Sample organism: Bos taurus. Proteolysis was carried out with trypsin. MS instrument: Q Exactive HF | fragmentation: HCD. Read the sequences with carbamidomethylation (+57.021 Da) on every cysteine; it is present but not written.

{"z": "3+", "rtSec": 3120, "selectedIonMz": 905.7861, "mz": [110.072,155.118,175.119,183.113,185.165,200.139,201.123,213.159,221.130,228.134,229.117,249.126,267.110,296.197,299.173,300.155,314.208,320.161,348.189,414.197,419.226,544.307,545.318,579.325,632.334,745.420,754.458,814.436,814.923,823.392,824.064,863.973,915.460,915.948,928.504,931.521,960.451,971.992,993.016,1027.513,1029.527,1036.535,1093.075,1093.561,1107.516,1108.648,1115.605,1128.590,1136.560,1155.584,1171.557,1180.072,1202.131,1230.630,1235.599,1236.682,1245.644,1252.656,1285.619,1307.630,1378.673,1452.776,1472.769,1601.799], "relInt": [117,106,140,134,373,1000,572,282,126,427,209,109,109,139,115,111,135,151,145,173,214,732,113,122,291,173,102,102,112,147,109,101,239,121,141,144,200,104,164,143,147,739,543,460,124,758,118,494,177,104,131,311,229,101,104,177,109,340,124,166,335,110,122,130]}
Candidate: DLQSSNQLSNHIASLFHEDQIYR
Posterior probability: 90%
Mods: none
Monoisotopic mass: 2714.3049 Da
Bond coverage: 13 of 22
Residues the ladder does not order: D1-L2, S5-Q7, S9-N10, H11-I12, S14-L15, E18-D19, Q20-Y22
Peak labels:
y1 175.119
y4 579.325
y6 823.392
y7 960.451
y8 1107.516
y10 1307.630
y11 1378.673
y13^2 814.923
y15^2 915.460
y16^2 971.992
y19^2 1136.560
y20^2 1180.072
b2 229.117
y17-17^2 1027.513
y20-17^2 1171.557
y21-17^2 1235.599
a2 201.123
internal SLF 348.189
internal ASLF 419.226
H immonium 110.072